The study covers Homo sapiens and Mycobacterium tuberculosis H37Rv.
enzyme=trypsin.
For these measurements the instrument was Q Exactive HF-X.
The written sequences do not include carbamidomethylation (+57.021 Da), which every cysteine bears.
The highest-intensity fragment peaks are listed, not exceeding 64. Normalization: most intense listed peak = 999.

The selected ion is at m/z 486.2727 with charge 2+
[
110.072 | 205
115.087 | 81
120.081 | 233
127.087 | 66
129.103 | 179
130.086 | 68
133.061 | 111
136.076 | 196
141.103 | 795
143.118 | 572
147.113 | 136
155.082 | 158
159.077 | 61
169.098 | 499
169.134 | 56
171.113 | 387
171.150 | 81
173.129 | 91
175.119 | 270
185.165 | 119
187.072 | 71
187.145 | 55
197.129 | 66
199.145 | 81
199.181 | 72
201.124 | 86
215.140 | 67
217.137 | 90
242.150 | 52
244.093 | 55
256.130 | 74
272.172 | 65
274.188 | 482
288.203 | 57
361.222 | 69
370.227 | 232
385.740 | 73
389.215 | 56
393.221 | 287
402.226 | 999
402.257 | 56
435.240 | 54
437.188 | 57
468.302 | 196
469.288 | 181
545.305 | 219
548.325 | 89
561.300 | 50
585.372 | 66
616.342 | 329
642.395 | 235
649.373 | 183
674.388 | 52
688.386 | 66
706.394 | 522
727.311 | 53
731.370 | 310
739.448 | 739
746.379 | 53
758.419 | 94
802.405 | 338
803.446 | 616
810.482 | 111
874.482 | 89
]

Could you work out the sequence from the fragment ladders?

The precursor at m/z 486.2727, charge 2+, has a neutral mass of 970.531 Da.

y series, read from the C-terminus, starting from water plus a proton (19.018):
y1 175.119: +156.101 = R
y2 288.203: +113.084 = L/I
y3 435.240: +147.037 = M(+15.99)
y4 548.325: +113.085 = L/I
y5 649.373: +101.048 = T
y6 706.394: +57.021 = G
y7 803.446: +97.052 = P
y8 874.482: +71.036 = A
The gap from the last y ion to the whole peptide (MH+) is 97.06, which corresponds to P

The spectrum matches PAPGTIM(+15.99)LR, whose calculated mass is 970.527 Da. The steps do not tell L from I, so the letters chosen there are not shown by the ladders.

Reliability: secure
Peak labels:
ion	m/z
a2	141.103
b2	169.098
y1	175.119
internal PGT	256.130
y2	288.203
y7-CH4SO++	370.227
y7-H2O++	393.221
y7++	402.226
y3	435.240
y4	548.325
y5-CH4SO	585.372
y6-CH4SO	642.395
y5	649.373
y6-H2O	688.386
y6	706.394
y7-CH4SO	739.448
y7	803.446
y8-CH4SO	810.482
y8	874.482